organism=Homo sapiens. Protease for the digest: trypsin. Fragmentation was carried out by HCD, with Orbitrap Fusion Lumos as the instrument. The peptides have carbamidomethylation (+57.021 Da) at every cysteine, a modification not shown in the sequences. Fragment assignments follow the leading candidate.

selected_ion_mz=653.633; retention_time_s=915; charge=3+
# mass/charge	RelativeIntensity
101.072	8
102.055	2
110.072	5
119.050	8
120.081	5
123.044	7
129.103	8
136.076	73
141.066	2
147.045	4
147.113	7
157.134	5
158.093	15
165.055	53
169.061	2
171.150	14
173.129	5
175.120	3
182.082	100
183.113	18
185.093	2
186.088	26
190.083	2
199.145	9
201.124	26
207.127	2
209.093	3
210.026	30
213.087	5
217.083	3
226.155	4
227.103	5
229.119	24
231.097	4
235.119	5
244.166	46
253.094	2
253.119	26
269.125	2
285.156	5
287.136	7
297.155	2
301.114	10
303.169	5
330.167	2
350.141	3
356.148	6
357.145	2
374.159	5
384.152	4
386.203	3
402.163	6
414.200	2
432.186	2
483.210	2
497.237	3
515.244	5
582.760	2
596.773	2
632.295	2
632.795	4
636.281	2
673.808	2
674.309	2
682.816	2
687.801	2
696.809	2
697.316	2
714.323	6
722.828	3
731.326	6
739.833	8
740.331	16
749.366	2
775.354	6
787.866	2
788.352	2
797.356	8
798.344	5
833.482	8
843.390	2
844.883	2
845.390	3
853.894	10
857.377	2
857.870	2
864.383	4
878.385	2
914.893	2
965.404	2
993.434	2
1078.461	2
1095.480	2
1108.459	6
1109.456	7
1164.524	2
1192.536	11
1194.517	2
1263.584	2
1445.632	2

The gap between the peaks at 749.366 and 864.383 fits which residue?
The match is aspartate (D): gap 115.017, residue mass 115.027.

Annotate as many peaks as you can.
182.082 y1 +Y; 253.119 y2 +A; 674.309 y11^2+; 722.828 y12^2+ +P; 229.119 b2 +LD; 414.200 b4 +GQ; 515.244 b5 +T; 749.366 b7 +PH; 864.383 b8 +D; 993.434 b9 +E; 696.809 b12^2+ +RQD; 740.331 b13^2+ +S; 853.894 b15^2+ +IN; 350.141 y3-NH3; 1078.461 y9-NH3; 1192.536 y10-H2O; 596.773 y10-H2O^2+; 714.323 y12-NH3^2+; 857.377 y15-NH3^2+; 914.893 y16-NH3^2+; 497.237 b5-H2O; 687.801 b12-H2O^2+; 731.326 b13-H2O^2+; 787.866 b14-H2O^2+; 788.352 b14-NH3^2+; 844.883 b15-H2O^2+; 845.390 b15-NH3^2+; 201.124 a2; 386.203 a4; 158.093 internal GQ-CO; 186.088 internal GQ; 235.119 internal PH; 253.094 internal HD; 269.125 internal GQT-H2O; 287.136 internal GQT; 301.114 internal DGQ; 402.163 internal DGQT; 101.072 Q immonium; 102.055 E immonium; 110.072 H immonium; 136.076 Y immonium; 697.316 b12^2+ isotope

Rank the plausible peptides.
LDGQTPHDERQDSINAY
Assignment confidence: 99%

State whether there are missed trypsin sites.
1, after R10.

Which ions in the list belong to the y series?
y1, y2, y11 and y12.

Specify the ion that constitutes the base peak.
The m/z 182.082 peak is y1, meaning the last residue (Y), charge 1+.

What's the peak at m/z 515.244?
Peak at m/z 515.244, assigned b5: the first 5 residues (LDGQT), charge 1+.